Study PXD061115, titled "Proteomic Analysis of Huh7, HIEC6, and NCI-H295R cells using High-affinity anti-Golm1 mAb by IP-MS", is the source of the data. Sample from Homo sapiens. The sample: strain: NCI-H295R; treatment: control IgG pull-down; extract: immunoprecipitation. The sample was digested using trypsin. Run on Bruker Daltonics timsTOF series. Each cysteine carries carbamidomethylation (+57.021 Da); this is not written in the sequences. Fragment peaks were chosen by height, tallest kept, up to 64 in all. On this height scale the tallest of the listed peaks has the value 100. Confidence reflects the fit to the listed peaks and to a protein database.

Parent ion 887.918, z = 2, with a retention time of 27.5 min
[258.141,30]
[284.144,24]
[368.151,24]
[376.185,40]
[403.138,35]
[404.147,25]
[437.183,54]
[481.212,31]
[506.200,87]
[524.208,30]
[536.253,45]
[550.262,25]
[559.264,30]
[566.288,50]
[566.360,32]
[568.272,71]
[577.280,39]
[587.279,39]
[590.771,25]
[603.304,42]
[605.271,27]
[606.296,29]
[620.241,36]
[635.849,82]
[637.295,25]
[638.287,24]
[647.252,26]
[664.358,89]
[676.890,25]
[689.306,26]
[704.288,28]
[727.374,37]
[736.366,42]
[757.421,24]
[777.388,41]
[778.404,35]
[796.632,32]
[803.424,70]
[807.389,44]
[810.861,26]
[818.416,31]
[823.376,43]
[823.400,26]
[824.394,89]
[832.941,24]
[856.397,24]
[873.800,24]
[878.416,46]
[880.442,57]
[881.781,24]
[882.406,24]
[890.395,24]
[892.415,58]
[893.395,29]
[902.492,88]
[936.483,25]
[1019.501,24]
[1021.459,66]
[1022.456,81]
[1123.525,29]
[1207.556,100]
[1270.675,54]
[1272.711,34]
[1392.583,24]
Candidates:
1) YFGSLSVEDSLECLR (0.90)
PTMs: only the fixed ones
Calculated mass: 1773.8244 Da
Bonds covered: 5 of 14
Species: Homo sapiens
Specificity: one end was not made by the enzyme
Stretches of unproven order: Y1-L5, S6-V7, S10-L11, E12-R15
Interpreted peaks:
[258.141,30] unknown
[284.144,24] unknown
[368.151,24] unknown
[376.185,40] unknown
[403.138,35] unknown
[404.147,25] unknown
[437.183,54] b4-H2O
[481.212,31] unknown
[506.200,87] unknown
[524.208,30] unknown
[536.253,45] unknown
[550.262,25] b5-H2O
[559.264,30] y4-H2O
[566.288,50] unknown
[566.360,32] unknown
[568.272,71] b5
[577.280,39] y4
[587.279,39] unknown
[590.771,25] unknown
[603.304,42] unknown
[605.271,27] unknown
[606.296,29] unknown
[620.241,36] unknown
[635.849,82] unknown
[637.295,25] b6-H2O
[638.287,24] unknown
[647.252,26] unknown
[664.358,89] unknown
[676.890,25] unknown
[689.306,26] unknown
[704.288,28] unknown
[727.374,37] unknown
[736.366,42] b7-H2O
[757.421,24] unknown
[777.388,41] y6
[778.404,35] unknown
[796.632,32] unknown
[803.424,70] unknown
[807.389,44] unknown
[810.861,26] unknown
[818.416,31] unknown
[823.376,43] unknown
[823.400,26] unknown
[824.394,89] unknown
[832.941,24] unknown
[856.397,24] unknown
[873.800,24] unknown
[878.416,46] unknown
[880.442,57] unknown
[881.781,24] unknown
[882.406,24] unknown
[890.395,24] unknown
[892.415,58] y7
[893.395,29] unknown
[902.492,88] unknown
[936.483,25] unknown
[1019.501,24] unknown
[1021.459,66] y8
[1022.456,81] y8 iso1
[1123.525,29] unknown
[1207.556,100] y10
[1270.675,54] unknown
[1272.711,34] unknown
[1392.583,24] unknown